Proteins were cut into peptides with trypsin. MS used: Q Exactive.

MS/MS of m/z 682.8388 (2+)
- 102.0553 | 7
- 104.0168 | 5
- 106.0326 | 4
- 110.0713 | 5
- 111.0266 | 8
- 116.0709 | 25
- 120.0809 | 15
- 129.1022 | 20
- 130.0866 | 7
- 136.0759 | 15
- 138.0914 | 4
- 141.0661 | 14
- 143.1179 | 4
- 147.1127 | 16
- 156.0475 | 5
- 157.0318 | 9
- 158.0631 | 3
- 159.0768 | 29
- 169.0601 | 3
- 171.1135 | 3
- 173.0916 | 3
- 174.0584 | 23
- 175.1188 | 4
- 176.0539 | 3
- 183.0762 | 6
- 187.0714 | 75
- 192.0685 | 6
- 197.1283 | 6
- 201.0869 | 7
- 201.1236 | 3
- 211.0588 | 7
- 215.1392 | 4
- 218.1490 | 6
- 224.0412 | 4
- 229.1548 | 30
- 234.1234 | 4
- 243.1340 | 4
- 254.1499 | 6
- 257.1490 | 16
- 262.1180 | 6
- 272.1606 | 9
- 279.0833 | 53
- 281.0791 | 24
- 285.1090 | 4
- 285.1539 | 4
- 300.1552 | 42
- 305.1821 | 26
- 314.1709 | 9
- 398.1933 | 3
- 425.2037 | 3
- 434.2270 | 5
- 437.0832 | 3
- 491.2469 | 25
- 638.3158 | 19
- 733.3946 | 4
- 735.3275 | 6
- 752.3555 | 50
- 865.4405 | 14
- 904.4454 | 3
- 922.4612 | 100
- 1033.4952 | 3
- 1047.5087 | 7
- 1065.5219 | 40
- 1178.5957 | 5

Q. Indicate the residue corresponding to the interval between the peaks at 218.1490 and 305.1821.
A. The gap is 87.0331, which matches serine (S), residue mass 87.0320.

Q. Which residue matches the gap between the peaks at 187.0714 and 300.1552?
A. A gap of 113.0838 fits leucine or isoleucine (L/I), residue mass 113.0841.

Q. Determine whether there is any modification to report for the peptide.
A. Yes, the peptide has methylation on E4.

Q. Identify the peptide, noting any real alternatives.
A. GELE(me)GINFGESAK (high, 90%)

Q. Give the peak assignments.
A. y1+ at 147.1127, y2+ at 218.1490, y3+ at 305.1821, y4+ at 434.2270, y5+ at 491.2469, y6+ at 638.3158, y7+ at 752.3555, y8+ at 865.4405, y9+ at 922.4612, y10+ at 1065.5219, y11+ at 1178.5957, b2+ at 187.0714, b3+ at 300.1552, y1-H2O+ at 129.1022, y1-NH3+ at 130.0866, y2-NH3+ at 201.1236, y7-NH3+ at 735.3275, y9-H2O+ at 904.4454, y10-H2O+ at 1047.5087, b2-H2O+ at 169.0601, b4-H2O+ at 425.2037, a2+ at 159.0768, a3+ at 272.1606, int. GI-CO at 143.1179, int. GI at 171.1135, int. E(me)G-CO at 173.0916, int. E(me)G-H2O at 183.0762, int. E(me)G at 201.0869, int. EL-CO at 215.1392, int. LE(me)-CO at 229.1548, int. NF-CO at 234.1234, int. EL at 243.1340, int. LE(me) at 257.1490, int. NF at 262.1180, int. GIN at 285.1539, int. LE(me)G at 314.1709, imm E at 102.0553, imm F at 120.0809

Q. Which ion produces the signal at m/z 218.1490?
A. m/z 218.1490 is due to y2+, that is, the last 2 residues (AK), charge 1+.

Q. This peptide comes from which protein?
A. 2,3,4,5-tetrahydropyridine-2,6-dicarboxylate N-acetyltransferase (dapH, O34981), residues 28 to 40.

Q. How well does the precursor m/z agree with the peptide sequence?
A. Computed m/z 682.8383, giving +0.8 ppm error.